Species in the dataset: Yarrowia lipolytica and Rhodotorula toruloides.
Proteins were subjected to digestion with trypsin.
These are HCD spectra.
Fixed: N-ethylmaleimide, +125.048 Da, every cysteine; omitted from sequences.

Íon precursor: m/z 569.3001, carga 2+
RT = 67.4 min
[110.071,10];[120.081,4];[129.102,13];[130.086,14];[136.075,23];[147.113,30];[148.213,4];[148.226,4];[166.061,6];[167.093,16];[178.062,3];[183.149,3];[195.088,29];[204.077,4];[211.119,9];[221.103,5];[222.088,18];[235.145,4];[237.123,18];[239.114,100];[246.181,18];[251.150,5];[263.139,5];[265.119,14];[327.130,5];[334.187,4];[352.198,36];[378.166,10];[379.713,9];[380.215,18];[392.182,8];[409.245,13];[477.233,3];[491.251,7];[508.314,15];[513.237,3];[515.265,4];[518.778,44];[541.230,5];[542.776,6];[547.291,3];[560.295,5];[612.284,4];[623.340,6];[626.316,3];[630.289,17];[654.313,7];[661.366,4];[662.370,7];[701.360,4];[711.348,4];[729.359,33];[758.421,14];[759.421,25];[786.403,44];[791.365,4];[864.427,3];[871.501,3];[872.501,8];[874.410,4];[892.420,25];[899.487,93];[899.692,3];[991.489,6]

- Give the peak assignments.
  110.071 immonium H, 129.102 y_1-H2O, 130.086 y_1-NH3, 136.075 immonium Y, 147.113 y_1, 211.119 a_2, 221.103 b_2-H2O, 235.145 VY-CO internal, 239.114 b_2, 246.181 y_2, 251.150 HL internal, 263.139 VY internal, 334.187 b_3-H2O, 352.198 b_3, 378.166 YDV internal, 392.182 LYD internal, 409.245 y_3, 477.233 DVYV internal, 491.251 LYDV internal, 508.314 y_4, 515.265 b_4, 518.778 y_8 2+, 541.230 YDVY internal, 560.295 precursor-H2O 2+, 612.284 b_5-H2O, 623.340 y_5, 630.289 b_5, 701.360 a_6, 711.348 b_6-H2O, 729.359 b_6, 786.403 y_6, 864.427 a_7, 874.410 b_7-H2O, 892.420 b_7, 899.487 y_7, 991.489 b_8

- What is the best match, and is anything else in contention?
  THLYDVYVK - confident

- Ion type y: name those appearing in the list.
  y1, y2, y3, y4, y5, y6, y7 and y8.